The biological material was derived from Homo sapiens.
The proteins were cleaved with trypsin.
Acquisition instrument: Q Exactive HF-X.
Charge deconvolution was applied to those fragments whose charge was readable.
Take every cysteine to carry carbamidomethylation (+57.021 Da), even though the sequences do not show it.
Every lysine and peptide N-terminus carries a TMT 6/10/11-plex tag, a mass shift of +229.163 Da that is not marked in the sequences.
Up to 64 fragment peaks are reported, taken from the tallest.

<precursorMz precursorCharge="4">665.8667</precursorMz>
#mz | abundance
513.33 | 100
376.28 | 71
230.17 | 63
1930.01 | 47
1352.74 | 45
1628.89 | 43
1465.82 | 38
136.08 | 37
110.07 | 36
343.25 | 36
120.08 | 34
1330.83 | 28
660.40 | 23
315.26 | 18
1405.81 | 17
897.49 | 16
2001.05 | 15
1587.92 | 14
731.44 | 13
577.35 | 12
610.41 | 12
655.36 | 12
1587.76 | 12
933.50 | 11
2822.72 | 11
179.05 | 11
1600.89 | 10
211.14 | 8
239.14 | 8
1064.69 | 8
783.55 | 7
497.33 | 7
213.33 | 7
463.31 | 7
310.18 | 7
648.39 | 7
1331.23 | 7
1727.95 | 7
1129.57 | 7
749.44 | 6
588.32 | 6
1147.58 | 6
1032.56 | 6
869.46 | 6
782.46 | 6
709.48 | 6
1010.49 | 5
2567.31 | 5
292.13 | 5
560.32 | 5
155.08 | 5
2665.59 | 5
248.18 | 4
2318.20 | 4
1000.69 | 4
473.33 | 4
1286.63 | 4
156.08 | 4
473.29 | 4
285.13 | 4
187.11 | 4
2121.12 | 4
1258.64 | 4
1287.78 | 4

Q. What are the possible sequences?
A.
1. LPGIVAEGRDDLYVSDAFHK | 0.99

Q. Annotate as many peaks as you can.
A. 110.07 [H immonium], 120.08 [F immonium], 136.08 [Y immonium], 155.08 [internal-PG], 187.11 [internal-VS], 230.17 [tag ion], 285.13 [internal-FH], 315.26 [a1], 343.25 [b1], 376.28 [y1], 497.33 [b3], 513.33 [y2], 610.41 [b4], 660.40 [y3], 709.48 [b5], 731.44 [y4], 933.50 [y6], 1032.56 [y7], 1352.74 [b11], 1465.82 [b12], 1600.89 [a13], 1628.89 [b13], 1727.95 [b14], 1930.01 [b16], 2001.05 [b17], 2318.20 [y19]

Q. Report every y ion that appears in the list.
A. y1, y2, y3, y4, y6, y7 and y19.

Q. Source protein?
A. Antithrombin-III (SERPINC1, P01008), residues 383 to 402.